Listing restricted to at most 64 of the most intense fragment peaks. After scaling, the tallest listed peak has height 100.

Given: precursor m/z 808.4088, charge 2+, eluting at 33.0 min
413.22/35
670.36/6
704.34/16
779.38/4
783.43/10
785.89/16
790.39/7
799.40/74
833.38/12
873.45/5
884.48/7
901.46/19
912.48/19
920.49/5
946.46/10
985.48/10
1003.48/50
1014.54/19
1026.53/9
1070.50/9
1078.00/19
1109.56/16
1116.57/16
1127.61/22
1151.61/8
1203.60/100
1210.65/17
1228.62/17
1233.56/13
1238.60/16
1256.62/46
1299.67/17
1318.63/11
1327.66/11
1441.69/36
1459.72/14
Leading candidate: (+27.99)-RLDSIGLENTEANR
Probability correct: 0.75
Alternative assignments: none
Observed mass: 1614.803 Da
Assignments: y_6 (704.34), y_7 +E (833.38), y_8 +L (946.46), y_9 +G (1003.48), y_10 +I (1116.57), y_11 +S (1203.60), y_12 +D (1318.63), b_3 +(+27.99)-RLD (413.22), b_7 (783.43), b_8 +E (912.48), b_9 +N (1026.53), b_11 +TE (1256.62), b_12 +A (1327.66), b_13 +N (1441.69), y_9-H2O (985.48), b_10-H2O (1109.56), b_11-H2O (1238.60), a_11 (1228.62), prec-H2O^2+ (799.40)

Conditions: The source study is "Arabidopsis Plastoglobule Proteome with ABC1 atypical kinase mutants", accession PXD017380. Species: Arabidopsis thaliana. Conditions of this sample: strain: Col-0; time: 2.5 weeks growth; medium: soil, 16 hour photoperiod. The digesting enzyme was trypsin. Source instrument: Q Exactive.